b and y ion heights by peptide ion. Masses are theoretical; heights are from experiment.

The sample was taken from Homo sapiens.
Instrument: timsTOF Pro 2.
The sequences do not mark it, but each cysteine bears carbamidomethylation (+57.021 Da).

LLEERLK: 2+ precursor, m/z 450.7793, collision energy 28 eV
416.2980 17 <y_3>
545.3406 42 <y_4>
641.3617 23 <b_5>
674.3832 100 <y_5>
754.4457 19 <b_6>
787.4672 54 <y_6>

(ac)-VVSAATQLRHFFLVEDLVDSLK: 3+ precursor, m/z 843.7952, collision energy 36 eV
328.1867 61 <b_3>
470.2609 23 <b_5>
553.3093 57 <b_10++>
571.3086 95 <b_6>
699.3672 33 <b_7>
700.3777 34 <b_12++>
806.4539 67 <b_14++>
812.4512 82 <b_8>
859.4672 39 <y_14++>
916.0093 100 <y_15++>
980.0386 96 <y_16++>
1030.5624 66 <y_17++>
1101.5995 83 <y_19++>
1105.6113 61 <b_10>
1135.5944 50 <b_20++>
1192.1365 29 <b_21++>
1424.7672 51 <y_12>

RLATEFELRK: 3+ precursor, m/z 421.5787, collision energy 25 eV
270.1924 21 <b_2>
303.2139 72 <y_2>
341.2296 58 <b_3>
346.7081 95 <y_5++>
416.2980 46 <y_3>
442.2773 78 <b_4>
497.2718 14 <y_8++>
545.3406 99 <y_4>
571.3198 100 <b_5>
692.4090 79 <y_5>
718.3882 27 <b_6>
821.4516 50 <y_6>
847.4308 31 <b_7>
922.4993 18 <y_7>

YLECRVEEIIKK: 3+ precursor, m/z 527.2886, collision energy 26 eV
275.2078 25 <y_2>
277.1547 35 <b_2>
388.2918 39 <y_3>
406.1973 39 <b_3>
475.7237 31 <b_7++>
501.3759 23 <y_4>
507.8189 43 <y_8++>
540.2449 15 <b_8++>
587.8343 44 <y_9++>
596.7870 45 <b_9++>
630.4185 27 <y_5>
652.3556 100 <y_10++>
708.8976 66 <y_11++>
759.4611 33 <y_6>
821.3975 24 <b_6>
1079.4827 21 <b_8>
1192.5667 3 <b_9>

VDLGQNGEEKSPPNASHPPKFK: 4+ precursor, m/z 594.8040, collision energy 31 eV
513.2800 7 <y_9++>
519.3289 68 <y_4>
561.8063 79 <y_10++>
610.3328 100 <y_11++>
616.3817 74 <y_5>
653.8488 96 <y_12++>
840.4727 41 <y_7>
932.4710 87 <y_17++>
1025.0111 66 <y_19++>
1122.6055 58 <y_10>

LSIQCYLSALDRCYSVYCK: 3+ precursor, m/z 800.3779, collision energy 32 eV
201.1234 24 <b_2>
307.1435 21 <y_2>
314.2074 24 <b_3>
442.2660 45 <b_4>
470.2068 19 <y_3>
568.2548 21 <y_8++>
569.2752 15 <y_4>
602.2966 26 <b_5>
625.7682 4 <y_9++>
656.3073 13 <y_5>
682.3103 26 <y_10++>
710.8663 21 <b_12++>
717.8289 22 <y_11++>
761.3448 58 <y_12++>
765.3600 23 <b_6>
817.8869 23 <y_13++>
819.3705 19 <y_6>
872.4133 13 <b_14++>
878.4440 11 <b_7>
899.4186 50 <y_14++>
965.4761 13 <b_8>
979.4012 13 <y_7>
979.4339 100 <y_15++>
1036.5132 14 <b_9>
1043.4631 68 <y_16++>
1100.0052 60 <y_17++>
1135.5023 21 <y_8>
1143.5212 51 <y_18++>

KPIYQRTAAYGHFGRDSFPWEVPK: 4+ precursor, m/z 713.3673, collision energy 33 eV
226.1550 66 <b_2>
244.1656 95 <y_2>
343.2340 100 <y_3>
472.2766 70 <y_4>
625.3380 87 <b_11++>
630.3610 9 <b_5>
902.4771 97 <y_7>
1190.0928 37 <b_20++>
1249.6688 88 <b_11>
1254.6140 82 <b_21++>

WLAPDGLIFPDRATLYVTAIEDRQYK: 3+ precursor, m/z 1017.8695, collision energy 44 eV
300.1707 100 <b_2>
371.2078 65 <b_3>
562.2908 67 <y_9++>
583.2875 55 <b_5>
594.3358 73 <y_4>
709.3628 31 <y_5>
833.9512 94 <b_15++>
1020.0314 72 <y_17++>
1022.5266 78 <y_8>
1093.5657 61 <y_18++>
1150.1077 70 <y_19++>
1225.6252 43 <b_11>
1235.1604 10 <y_21++>
1341.2003 70 <y_23++>
1371.7162 63 <b_24++>
1376.7189 93 <y_24++>
1385.7059 55 <y_11>
1453.2478 8 <b_25++>

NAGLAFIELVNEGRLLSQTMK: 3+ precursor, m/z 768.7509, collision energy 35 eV
243.1088 81 <b_3>
278.1533 55 <y_2>
356.1928 54 <b_4>
379.2010 84 <y_3>
427.2299 55 <b_5>
488.7841 34 <y_8++>
581.8161 76 <y_10++>
594.2916 68 <y_5>
638.8375 85 <y_11++>
687.3824 26 <b_7>
744.9138 59 <y_13++>
809.4351 48 <y_14++>
816.4250 59 <b_8>
855.9805 100 <b_16++>
865.9771 52 <y_15++>
939.5113 54 <y_16++>
975.0298 72 <y_17++>
976.5608 57 <y_8>
1031.5719 26 <y_18++>
1060.0826 41 <y_19++>
1079.5699 57 <b_20++>
1095.6012 59 <y_20++>
1142.6205 52 <b_11>
1162.6249 33 <y_10>
1276.6678 33 <y_11>

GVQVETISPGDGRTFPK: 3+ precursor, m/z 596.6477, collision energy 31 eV
244.1656 20 <y_2>
285.1557 44 <b_3>
353.2057 14 <y_6++>
384.2242 13 <b_4>
391.2340 19 <y_3>
439.2299 9 <y_8++>
487.7563 52 <y_9++>
513.2667 14 <b_5>
531.2723 100 <y_10++>
587.8144 48 <y_11++>
614.3144 10 <b_6>
638.3383 50 <y_12++>
702.8595 94 <y_13++>
705.4042 37 <y_6>
752.3937 74 <y_14++>
814.4305 11 <b_8>
816.4230 26 <y_15++>
820.4312 15 <y_7>
821.4152 7 <b_16++>
877.4526 20 <y_8>
974.5054 56 <y_9>
1061.5375 49 <y_10>
1174.6215 8 <y_11>
1275.6692 5 <y_12>
1404.7118 4 <y_13>
1503.7802 7 <y_14>

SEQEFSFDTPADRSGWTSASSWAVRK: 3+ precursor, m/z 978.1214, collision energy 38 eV
345.1405 36 <b_3>
402.2823 5 <y_3>
474.1831 57 <b_4>
708.2835 24 <b_6>
789.9104 42 <y_14++>
833.4628 40 <y_7>
931.4688 100 <y_17++>
981.9927 32 <y_18++>
1039.5061 42 <y_19++>
1071.4265 31 <b_9>
1092.5796 32 <y_10>
1168.4794 19 <b_10>
1294.6118 28 <y_23++>
1597.6765 5 <b_14>

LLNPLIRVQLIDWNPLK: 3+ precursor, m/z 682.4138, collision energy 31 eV
341.2183 30 <b_3>
551.3552 7 <b_5>
563.8164 33 <y_9++>
657.3719 17 <y_5>
664.4392 21 <b_6>
691.4012 35 <y_11++>
747.9432 22 <y_12++>
772.3988 25 <y_6>
804.4852 33 <y_13++>
844.9960 34 <b_14++>
853.0116 85 <y_14++>
893.5223 45 <b_15++>
910.0331 100 <y_15++>
950.0644 50 <b_16++>
966.5751 42 <y_16++>
998.5670 31 <y_8>
1225.6940 28 <y_10>

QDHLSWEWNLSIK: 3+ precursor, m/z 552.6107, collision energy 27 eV
347.2289 65 <y_3>
380.7213 61 <y_6++>
381.1517 4 <b_3>
384.1772 50 <b_6++>
448.6985 62 <b_7++>
460.3130 38 <y_4>
494.2358 50 <b_4>
574.3559 67 <y_5>
581.2678 100 <b_5>
598.7596 32 <b_9++>
760.4352 37 <y_6>
767.3471 46 <b_6>
889.4778 31 <y_7>
896.3897 58 <b_7>
1075.5571 40 <y_8>
1082.4690 36 <b_8>

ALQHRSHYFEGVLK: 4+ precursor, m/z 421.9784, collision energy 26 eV
260.1969 74 <y_2>
359.2653 62 <y_3>
415.7226 100 <b_7++>
497.2543 69 <b_8++>
545.3293 63 <y_5>
606.3470 44 <b_5>
618.3302 62 <y_10++>
635.3098 64 <b_10++>
663.8206 55 <b_11++>
686.8597 32 <y_11++>
692.3978 55 <y_6>
693.3791 32 <b_6>
830.4380 61 <b_7>
855.4611 47 <y_7>
993.5013 44 <b_8>